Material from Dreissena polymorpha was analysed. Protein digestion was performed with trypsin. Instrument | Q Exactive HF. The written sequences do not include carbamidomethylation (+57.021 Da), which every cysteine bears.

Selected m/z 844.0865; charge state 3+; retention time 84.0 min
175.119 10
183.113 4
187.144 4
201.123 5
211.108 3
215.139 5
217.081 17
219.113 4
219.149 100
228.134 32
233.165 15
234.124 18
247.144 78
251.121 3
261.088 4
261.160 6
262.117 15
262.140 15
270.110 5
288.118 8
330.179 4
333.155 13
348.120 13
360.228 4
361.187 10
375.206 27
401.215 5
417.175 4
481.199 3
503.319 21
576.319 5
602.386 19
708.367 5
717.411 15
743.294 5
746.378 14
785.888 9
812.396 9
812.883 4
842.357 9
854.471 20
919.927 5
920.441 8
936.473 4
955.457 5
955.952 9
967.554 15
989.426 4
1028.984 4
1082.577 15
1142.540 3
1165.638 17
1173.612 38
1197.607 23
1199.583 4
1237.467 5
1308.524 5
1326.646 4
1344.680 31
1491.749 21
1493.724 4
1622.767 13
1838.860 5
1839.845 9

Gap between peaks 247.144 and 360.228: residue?
With a residue mass of 113.084, leucine or isoleucine (L/I) matches the gap of 113.084.

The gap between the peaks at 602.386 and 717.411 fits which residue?
Here the gap is 115.025, a match for aspartate (D) with its residue mass of 115.027.

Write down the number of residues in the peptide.
Residue count: 21.

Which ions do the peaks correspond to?
219.149 a2, 247.144 b2, 228.134 internal-LN, 1344.680 y11, 1197.607 y10, 503.319 y4, 1491.749 y12, 854.471 y7, 602.386 y5, 234.124 internal-NF-CO, 217.081 internal-SE, 233.165 internal-FL-CO, 262.117 internal-NF, 717.411 y6, 1082.577 y9, 262.140 y2, 967.554 y8, 746.378 y12²⁺, 333.155 internal-NFA, 348.120 internal-SEM, 1622.767 y13, 955.952 y16²⁺ isotope, 288.118 internal-ASE, 261.160 internal-FL, 270.110 internal-ASE-H2O, 955.457 y16²⁺, 919.927 y15²⁺, 1838.860 y15, 1028.984 y17²⁺, 261.088 internal-EM, 360.228 b3, 219.113 internal-FA, 1142.540 y19²⁺

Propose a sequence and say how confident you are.
VFLNFASEMFFDDLHDVKLDK
Chance of being right: 99%